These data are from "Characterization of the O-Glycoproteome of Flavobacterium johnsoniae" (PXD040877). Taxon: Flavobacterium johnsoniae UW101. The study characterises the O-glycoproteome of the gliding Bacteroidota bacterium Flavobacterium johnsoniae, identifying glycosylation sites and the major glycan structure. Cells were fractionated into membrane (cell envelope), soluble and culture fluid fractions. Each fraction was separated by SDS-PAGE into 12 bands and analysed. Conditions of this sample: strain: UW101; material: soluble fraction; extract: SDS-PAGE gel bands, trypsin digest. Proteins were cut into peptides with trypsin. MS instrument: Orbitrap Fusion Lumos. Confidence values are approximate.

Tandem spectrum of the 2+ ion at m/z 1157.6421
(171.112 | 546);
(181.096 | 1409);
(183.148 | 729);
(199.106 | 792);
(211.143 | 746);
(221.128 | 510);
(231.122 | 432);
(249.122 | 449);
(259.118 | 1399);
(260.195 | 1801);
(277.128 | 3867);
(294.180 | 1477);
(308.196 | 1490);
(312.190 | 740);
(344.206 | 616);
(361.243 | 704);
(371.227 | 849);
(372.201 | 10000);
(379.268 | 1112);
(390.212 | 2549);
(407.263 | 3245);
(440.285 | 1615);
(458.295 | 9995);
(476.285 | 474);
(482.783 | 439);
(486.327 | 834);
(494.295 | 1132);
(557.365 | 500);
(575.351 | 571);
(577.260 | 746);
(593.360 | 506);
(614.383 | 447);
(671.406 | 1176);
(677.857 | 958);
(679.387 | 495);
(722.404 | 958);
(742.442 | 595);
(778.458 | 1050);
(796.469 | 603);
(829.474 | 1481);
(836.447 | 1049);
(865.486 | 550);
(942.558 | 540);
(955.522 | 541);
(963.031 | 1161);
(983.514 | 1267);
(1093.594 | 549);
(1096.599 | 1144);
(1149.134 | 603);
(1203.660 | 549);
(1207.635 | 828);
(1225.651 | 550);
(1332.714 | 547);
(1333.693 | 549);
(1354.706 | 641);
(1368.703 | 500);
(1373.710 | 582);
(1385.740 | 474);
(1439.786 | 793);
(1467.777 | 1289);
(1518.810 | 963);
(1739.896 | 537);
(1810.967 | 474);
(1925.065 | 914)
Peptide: (ac)-HPLPPLVSVENFISAGGVPTLK
Conf.: 0.85
Not ruled out: none
Formula: C108H172N26O30
Precursor mass error: -1.6 ppm
Share of listed intensity explained: 79%
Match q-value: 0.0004
Source protein: Uncharacterized protein (Fjoh_1443, A5FJZ0)
Protein positions: 29-50
Neutral mass: 2313.270 Da
Interpreted peaks:
* 260.195 = y2
* 361.243 = y3
* 458.295 = y4
* 557.365 = y5
* 614.383 = y6
* 671.406 = y7
* 742.442 = y8
* 829.474 = y9
* 942.558 = y10
* 1203.660 = y12
* 1332.714 = y13
* 1518.810 = y15
* 1925.065 = y19
* 963.031 = y19(2+)
* 277.128 = b2
* 390.212 = b3
* 796.469 = b7
* 1225.651 = b11
* 440.285 = y4-H2O
* 259.118 = b2-H2O
* 372.201 = b3-H2O
* 679.387 = b6-H2O
* 778.458 = b7-H2O
* 865.486 = b8-H2O
* 1093.594 = b10-H2O
* 1207.635 = b11-H2O
* 1354.706 = b12-H2O
* 677.857 = b12-H2O(2+)
* 1739.896 = b17-H2O
* 1149.134 = precursor-NH3(2+)
* 171.112 = PT-CO internal
* 181.096 = PT-H2O internal
* 183.148 = PL-CO internal
* 199.106 = PT internal
* 211.143 = PL internal
* 294.180 = PTL-H2O internal
* 308.196 = PLP internal
* 312.190 = PTL internal
* 407.263 = PPLV internal
* 494.295 = PPLVS internal
* 593.360 = PPLVSV internal